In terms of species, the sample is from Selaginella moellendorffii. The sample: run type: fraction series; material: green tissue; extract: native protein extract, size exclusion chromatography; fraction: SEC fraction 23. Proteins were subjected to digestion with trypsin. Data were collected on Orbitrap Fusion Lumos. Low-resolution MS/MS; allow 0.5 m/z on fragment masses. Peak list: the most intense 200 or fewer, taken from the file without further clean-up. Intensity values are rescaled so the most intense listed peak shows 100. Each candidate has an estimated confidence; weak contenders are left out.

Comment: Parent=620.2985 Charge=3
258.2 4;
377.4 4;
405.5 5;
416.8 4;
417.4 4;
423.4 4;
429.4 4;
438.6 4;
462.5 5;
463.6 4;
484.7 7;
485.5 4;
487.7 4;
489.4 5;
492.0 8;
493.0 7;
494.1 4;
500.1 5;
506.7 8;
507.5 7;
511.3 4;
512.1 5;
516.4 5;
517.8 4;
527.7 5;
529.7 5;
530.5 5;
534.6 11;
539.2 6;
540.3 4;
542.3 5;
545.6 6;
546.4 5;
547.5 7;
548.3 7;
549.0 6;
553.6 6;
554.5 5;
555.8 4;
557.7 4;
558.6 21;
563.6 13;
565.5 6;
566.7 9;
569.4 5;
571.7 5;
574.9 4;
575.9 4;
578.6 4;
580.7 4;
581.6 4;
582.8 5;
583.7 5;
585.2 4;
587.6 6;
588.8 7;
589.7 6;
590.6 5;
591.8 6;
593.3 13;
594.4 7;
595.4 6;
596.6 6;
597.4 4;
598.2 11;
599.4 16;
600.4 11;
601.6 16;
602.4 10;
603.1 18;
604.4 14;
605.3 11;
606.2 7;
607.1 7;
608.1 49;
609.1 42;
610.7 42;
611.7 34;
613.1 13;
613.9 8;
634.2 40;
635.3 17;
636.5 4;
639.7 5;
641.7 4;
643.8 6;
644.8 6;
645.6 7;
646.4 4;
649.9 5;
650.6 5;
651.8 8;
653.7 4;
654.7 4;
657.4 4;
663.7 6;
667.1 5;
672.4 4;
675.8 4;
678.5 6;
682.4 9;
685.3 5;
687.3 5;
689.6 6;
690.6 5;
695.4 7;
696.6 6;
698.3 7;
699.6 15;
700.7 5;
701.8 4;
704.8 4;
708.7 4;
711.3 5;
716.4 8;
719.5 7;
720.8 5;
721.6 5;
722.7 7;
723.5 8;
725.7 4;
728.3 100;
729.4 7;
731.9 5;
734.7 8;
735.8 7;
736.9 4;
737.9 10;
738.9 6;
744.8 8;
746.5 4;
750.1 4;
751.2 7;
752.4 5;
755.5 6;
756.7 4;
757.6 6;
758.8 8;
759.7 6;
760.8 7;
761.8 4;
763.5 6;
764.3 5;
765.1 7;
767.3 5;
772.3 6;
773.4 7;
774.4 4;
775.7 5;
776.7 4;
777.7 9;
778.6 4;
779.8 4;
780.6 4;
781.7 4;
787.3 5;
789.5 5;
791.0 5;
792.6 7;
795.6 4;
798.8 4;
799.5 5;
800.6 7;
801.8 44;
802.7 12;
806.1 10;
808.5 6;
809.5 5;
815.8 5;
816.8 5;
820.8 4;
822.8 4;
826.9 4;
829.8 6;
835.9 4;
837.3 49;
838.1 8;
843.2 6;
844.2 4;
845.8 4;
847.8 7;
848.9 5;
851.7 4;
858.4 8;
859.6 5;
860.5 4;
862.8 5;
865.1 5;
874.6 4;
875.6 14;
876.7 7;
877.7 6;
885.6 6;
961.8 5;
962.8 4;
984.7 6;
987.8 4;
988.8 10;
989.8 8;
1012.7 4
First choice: GEAFGMPGVHVDGMDVLK
Estimated confidence: 99%
Theoretical neutral mass: 1857.8753 Da
Precursor error: -0.9 ppm
Explained intensity: 20%
Bonds covered: 7 of 17
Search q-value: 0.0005
Precursor neutral mass: 1857.874 Da
Annotated peaks: 558.6: y16^3+, 593.3: b6, 594.4: b6 isotope, 599.4: b12^2+, 601.6: y17^3+, 634.2: y12^2+, 699.6: y13^2+, 728.3: y14^2+, 801.8: y15^2+, 837.3: y16^2+